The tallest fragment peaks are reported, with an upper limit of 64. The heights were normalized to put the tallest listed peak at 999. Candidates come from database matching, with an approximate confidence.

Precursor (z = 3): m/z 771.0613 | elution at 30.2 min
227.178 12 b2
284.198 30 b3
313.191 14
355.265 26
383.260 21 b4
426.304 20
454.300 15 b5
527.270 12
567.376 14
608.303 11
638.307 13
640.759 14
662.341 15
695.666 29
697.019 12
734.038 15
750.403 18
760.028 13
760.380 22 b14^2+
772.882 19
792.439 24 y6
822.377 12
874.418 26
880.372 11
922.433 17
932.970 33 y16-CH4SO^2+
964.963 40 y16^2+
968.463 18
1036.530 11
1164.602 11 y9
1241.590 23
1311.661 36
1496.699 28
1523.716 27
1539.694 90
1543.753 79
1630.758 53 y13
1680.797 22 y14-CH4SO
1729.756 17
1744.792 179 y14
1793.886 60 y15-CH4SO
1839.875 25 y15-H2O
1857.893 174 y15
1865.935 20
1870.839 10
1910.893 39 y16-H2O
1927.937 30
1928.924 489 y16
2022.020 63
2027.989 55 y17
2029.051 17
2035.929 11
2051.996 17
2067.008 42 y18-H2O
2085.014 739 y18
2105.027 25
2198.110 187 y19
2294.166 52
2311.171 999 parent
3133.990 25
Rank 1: LLGVAINGM[Oxidation]FDKEDLDRFNK
Posterior probability: 99%
Competing matches: none in contention
Mods: oxidation on M9; Chemical formula: C102H163N27O32S; Calculated monoisotopic mass: 2310.1678 Da; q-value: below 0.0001; Residues the ladder does not order: G8-D11, K12-D14, L15-K20

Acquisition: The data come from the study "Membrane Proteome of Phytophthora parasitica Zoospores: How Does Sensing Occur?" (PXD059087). The sample under study is from Phytophthora nicotianae. The digest was prepared with trypsin. Data acquired on timsTOF Pro.